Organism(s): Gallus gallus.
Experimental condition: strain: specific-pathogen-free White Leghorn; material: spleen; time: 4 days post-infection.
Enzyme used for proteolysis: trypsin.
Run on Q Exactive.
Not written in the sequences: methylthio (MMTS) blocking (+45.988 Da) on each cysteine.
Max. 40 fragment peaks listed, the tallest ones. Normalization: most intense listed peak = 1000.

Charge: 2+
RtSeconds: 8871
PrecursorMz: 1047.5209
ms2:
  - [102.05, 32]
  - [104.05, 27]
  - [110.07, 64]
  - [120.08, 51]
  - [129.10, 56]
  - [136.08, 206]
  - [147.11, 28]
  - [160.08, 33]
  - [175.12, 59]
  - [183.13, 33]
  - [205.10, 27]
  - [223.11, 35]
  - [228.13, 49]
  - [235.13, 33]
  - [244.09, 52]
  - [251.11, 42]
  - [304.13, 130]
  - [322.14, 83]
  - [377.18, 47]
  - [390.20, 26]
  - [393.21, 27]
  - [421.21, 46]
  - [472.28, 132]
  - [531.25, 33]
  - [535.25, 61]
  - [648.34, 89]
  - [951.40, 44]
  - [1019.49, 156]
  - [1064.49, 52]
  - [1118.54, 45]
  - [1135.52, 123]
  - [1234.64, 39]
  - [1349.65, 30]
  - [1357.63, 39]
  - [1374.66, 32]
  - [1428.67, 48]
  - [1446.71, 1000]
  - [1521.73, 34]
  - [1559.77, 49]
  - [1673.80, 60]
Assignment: ASYVNIPTIALCNTDSPLR - 0.99
Error: -0.6 ppm | Peptide ends: one end was not made by the enzyme
Labelled peaks:
136.08,Imm-Y
175.12,y1
228.13,int. NI
304.13,b3-H2O
322.14,b3
377.18,int. YVN
393.21,a4
421.21,b4
472.28,y4
535.25,b5
648.34,b6
951.40,y8
1064.49,y9
1135.52,y10
1349.65,y12
1446.71,y13